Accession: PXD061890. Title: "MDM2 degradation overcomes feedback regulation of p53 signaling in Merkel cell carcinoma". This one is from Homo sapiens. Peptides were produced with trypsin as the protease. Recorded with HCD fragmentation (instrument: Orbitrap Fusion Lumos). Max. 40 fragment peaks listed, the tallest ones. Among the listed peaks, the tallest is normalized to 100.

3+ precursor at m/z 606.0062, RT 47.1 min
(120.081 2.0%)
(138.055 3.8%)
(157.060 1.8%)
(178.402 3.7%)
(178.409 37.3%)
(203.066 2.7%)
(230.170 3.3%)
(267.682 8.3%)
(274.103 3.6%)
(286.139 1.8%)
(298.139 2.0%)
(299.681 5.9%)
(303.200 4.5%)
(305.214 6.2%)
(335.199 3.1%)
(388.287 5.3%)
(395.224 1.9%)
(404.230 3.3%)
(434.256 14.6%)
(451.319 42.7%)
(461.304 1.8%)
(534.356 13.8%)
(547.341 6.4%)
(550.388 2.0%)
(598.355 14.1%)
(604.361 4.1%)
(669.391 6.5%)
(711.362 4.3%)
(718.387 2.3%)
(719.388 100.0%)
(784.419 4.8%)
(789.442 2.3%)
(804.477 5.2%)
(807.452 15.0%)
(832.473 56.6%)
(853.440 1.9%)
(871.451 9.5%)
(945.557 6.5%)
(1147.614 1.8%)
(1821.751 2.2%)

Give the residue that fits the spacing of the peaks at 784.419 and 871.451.
A difference of 87.032 is observed; it matches serine (S), residue mass 87.032.

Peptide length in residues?
Its length is 11 residues.

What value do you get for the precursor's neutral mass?
1814.997 Da, obtained as 3 × (m/z − 1.00728).

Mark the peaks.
[(203.066, "internal SD"), (267.682, "y2-CH4SO++"), (274.103, "internal SDA"), (286.139, "internal IGN[Deamidated]"), (299.681, "y2++"), (303.200, "y3-CH4SO++"), (305.214, "cleaved tag"), (335.199, "y3++"), (434.256, "b1"), (451.319, "y1"), (534.356, "y2-CH4SO"), (547.341, "b2"), (598.355, "y2"), (604.361, "b3"), (669.391, "y3"), (719.388, "b4"), (784.419, "y4"), (804.477, "a5"), (807.452, "y5-CH4SO"), (832.473, "b5"), (853.440, "y5-H2O"), (871.451, "y5"), (945.557, "b6"), (1147.614, "b8")]

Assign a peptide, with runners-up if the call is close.
1. [TMTpro]-EIGN[Deamidated]IISDAM[Oxidation]K[TMTpro]	99%

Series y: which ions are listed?
y1, y2, y3, y4 and y5.